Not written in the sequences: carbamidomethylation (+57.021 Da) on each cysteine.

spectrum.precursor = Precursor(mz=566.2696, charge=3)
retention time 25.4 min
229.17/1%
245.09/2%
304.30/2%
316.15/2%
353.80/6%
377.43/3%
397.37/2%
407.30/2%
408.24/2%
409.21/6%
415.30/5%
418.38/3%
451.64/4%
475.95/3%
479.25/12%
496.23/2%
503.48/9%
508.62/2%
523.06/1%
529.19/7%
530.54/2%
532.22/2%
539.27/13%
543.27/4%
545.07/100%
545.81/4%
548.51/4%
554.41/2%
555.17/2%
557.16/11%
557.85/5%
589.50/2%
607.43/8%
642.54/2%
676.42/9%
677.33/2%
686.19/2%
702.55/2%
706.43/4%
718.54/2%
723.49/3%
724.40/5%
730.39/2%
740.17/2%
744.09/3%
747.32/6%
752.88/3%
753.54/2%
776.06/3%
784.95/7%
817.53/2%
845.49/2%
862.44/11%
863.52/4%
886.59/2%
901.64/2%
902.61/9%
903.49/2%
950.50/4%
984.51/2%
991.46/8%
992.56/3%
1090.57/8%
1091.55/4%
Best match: REENFADEVKGQM(+15.99)K - 99%
PTMs: oxidation on M13
Calculated monoisotopic mass: 1695.7886 Da
Explained intensity: 32%
Bonds covered: 10 of 13
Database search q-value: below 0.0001
Source protein: Elongation factor Ts (tsf, A6QGF7)
Protein positions: 280-293
Organism: Staphylococcus aureus
Order not shown by the fragments: R1-E3, G11-Q12
Peak annotations: 479.25 is y(4), 607.43 is y(5) +K, 304.30 is y(5)²⁺, 353.80 is y(6)²⁺ +V, 418.38 is y(7)²⁺ +E, 950.50 is y(8) +D, 475.95 is y(8)²⁺, 415.30 is b(3) +REE, 529.19 is b(4) +N, 676.42 is b(5) +F, 747.32 is b(6) +A, 862.44 is b(7) +D, 991.46 is b(8) +E, 1090.57 is b(9) +V, 545.81 is b(9)²⁺, 702.55 is b(12)²⁺ +KGQ, 776.06 is b(13)²⁺ +M(+15.99), 677.33 is b(5) 13C, 863.52 is b(7) 13C, 992.56 is b(8) 13C, 1091.55 is b(9) 13C

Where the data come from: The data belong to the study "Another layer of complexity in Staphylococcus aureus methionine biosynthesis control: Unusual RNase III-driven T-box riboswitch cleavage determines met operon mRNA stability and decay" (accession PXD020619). In terms of species, the sample is from Staphylococcus aureus subsp. aureus str. Newman. Recorded for this sample: strain: Newman; material: cells; medium: chemically defined medium without methionine; treatment: methionine addition after methionine deprivation; dose: 10 mM methionine; time: 60 min after methionine addition; method: Orbitrap Elite, label-free. The digest was prepared with trypsin. Note that fragmentation was by CID. Low-resolution MS/MS; allow 0.5 m/z on fragment masses.